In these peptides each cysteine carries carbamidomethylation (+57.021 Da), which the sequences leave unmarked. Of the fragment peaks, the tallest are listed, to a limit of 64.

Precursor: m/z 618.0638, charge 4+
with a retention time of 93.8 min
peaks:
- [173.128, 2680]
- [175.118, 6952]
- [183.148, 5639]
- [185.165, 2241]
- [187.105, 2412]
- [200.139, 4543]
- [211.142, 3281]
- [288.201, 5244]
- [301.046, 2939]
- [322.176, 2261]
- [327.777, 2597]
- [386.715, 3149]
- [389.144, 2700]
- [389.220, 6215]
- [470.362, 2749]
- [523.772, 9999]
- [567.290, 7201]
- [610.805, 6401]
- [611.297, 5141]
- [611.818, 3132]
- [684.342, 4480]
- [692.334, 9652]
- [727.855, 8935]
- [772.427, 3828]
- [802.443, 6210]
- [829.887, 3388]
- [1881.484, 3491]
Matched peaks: 175.118 -> y1 +R, 389.220 -> y6^2+, 523.772 -> y9^2+ +PGD, 567.290 -> y10^2+ +S, 610.805 -> y11^2+ +S, 692.334 -> y12^2+ +Y, 727.855 -> y13^2+ +A, 829.887 -> y15^2+ +GF
Suggested sequence: LGVDIIEAGFAYSSPGDFEAVRR
Posterior probability: 90%
Elemental formula: C111H169N29O35
Calculated monoisotopic mass: 2468.2336 Da
Error: -3.0 ppm
Intensity explained: 46%
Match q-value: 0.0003
Species: Nitrospira moscoviensis
Stretches of unproven order: L1-A8, G9-F10, P15-D17, F18-R22

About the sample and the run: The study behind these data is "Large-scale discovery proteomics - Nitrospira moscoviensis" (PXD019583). The origin of the sample is Nitrospira moscoviensis. Experimental condition: run type: fraction series; strain: M-1; genome: NZ_CP011801.1; material: cells; medium: NOB mineral salts medium with nitrite; setting: membrane bioreactor, steady state; extract: soluble protein fraction, high pH reversed-phase fractionated; fraction: high pH fraction 6. The sample was digested using trypsin. MS instrument: Q Exactive.